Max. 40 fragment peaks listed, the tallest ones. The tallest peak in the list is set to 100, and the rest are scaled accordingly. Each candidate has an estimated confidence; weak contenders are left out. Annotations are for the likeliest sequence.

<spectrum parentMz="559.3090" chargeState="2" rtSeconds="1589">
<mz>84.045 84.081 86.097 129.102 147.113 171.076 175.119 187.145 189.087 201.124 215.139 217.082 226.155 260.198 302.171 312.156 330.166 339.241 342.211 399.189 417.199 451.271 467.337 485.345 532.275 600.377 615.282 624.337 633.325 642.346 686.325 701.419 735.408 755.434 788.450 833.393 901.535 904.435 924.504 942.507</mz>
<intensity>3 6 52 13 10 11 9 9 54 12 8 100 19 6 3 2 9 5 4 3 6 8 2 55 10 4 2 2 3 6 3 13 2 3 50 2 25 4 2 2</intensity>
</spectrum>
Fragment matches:
y1	147.11
y2	260.20
y4	485.35
y5	600.38
y6	701.42
y7	788.45
y8	901.54
y8²⁺	451.27
b2	217.08
b3	330.17
b4	417.20
y1-H2O	129.10
y4-H2O	467.34
y6-H2O²⁺	342.21
b3-H2O	312.16
b4-H2O	399.19
a2	189.09
a3	302.17
internal-IS	201.12
internal-PK	226.16
internal-PKL	339.24
imm. E-H2O	84.05
imm. K-NH3	84.08
imm. L/I	86.10
Suggested sequence: SEISTDPKLK
Match confidence: 99%
Close rivals: nothing close
Modifications: none
Elemental formula: C48H84N12O18
Theoretical neutral mass: 1116.6027 Da
Bonds covered: 7 of 9
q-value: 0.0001
Organism: Mus musculus
Stretches of unproven order: S1-E2, P7-K8

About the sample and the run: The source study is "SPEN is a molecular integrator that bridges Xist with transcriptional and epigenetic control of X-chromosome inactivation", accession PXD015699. Species of origin: Mus musculus. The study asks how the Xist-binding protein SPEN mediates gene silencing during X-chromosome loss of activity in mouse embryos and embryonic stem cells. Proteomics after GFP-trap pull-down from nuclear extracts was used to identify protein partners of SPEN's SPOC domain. Conditions of this sample: material: nuclear extract; extract: GFP-trap immunoprecipitate. Proteolysis was carried out with trypsin. How were the spectra acquired? On Q Exactive HF-X, using HCD.